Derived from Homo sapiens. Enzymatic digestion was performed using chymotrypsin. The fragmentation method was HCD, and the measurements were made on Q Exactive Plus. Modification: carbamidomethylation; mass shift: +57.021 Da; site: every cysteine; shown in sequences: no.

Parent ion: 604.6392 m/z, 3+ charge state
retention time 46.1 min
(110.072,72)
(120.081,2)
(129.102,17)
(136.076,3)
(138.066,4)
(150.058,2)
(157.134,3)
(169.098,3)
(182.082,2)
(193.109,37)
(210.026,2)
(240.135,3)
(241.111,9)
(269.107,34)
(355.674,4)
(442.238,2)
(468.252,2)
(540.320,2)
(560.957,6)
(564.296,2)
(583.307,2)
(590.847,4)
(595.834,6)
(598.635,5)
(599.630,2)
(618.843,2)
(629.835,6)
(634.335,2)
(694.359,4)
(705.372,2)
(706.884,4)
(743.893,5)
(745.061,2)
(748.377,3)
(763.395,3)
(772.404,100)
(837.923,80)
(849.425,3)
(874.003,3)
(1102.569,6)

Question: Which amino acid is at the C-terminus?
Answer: That is methionine (M).

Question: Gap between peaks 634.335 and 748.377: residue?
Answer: Here the gap is 114.042, a match for asparagine (N) with its residue mass of 114.043.

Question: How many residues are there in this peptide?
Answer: 17 residues.

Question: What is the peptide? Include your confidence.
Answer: HMGVERPGVTNVARSAM - secure

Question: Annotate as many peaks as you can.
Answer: 110.07 -> immonium H, 150.06 -> y1, 241.11 -> a2, 269.11 -> b2, 355.67 -> b6^2+, 442.24 -> int(GVER), 598.64 -> p-18^3+, 629.84 -> y12^2+, 634.34 -> y6, 694.36 -> y13^2+, 743.89 -> y14^2+, 748.38 -> y7, 763.40 -> y15-18^2+, 772.40 -> y15^2+, 837.92 -> y16^2+, 849.43 -> y8, 1102.57 -> y11

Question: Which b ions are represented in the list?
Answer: b2 and b6.